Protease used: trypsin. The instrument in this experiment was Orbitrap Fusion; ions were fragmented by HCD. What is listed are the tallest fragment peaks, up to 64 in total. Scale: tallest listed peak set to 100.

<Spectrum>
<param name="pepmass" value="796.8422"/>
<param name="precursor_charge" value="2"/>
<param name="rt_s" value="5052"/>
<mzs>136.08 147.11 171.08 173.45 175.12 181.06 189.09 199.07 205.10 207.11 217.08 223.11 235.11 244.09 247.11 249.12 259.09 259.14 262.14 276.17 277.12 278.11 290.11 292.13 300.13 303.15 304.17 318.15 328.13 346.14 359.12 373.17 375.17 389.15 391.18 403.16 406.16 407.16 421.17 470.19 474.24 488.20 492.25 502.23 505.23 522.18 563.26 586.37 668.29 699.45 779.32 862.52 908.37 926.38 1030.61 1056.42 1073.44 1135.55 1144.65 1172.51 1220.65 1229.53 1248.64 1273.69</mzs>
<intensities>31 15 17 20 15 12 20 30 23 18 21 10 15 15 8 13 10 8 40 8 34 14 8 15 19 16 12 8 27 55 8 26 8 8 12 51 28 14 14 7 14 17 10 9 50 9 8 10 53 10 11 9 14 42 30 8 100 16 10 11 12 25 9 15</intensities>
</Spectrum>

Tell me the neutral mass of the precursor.
Neutral mass = 2 × (m/z − 1.00728) = 1591.670 Da.

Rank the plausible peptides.
ESFGVFEEYNEDK
ID confidence: near certain

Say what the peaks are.
mz,ion
147.11,y1
262.14,y2
391.18,y3
505.23,y4
668.29,y5
926.38,y7
1073.44,y8
1172.51,y9
1229.53,y10
217.08,b2
421.17,b4
373.17,y3-H2O
488.20,y4-NH3
779.32,y6-H2O
908.37,y7-H2O
1056.42,y8-NH3
199.07,b2-H2O
346.14,b3-H2O
403.16,b4-H2O
502.23,b5-H2O
189.09,a2
205.10,int(FG)
207.11,int(SF-CO)
235.11,int(SF)
244.09,int(NE)
249.12,int(FE-CO)
259.09,int(EE)
277.12,int(FE)
278.11,int(YN)
292.13,int(SFG)
304.17,int(FGV)
359.12,int(NED)
389.15,int(EYN-H2O)
406.16,int(FEE)
407.16,int(EYN)
522.18,int(YNED)
136.08,imm Y

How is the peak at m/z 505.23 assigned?
Ion: y4. m/z: 505.23. Corresponds to the last 4 residues (NEDK), charge 1+.

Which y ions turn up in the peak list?
y1, y2, y3, y4, y5, y7, y8, y9 and y10.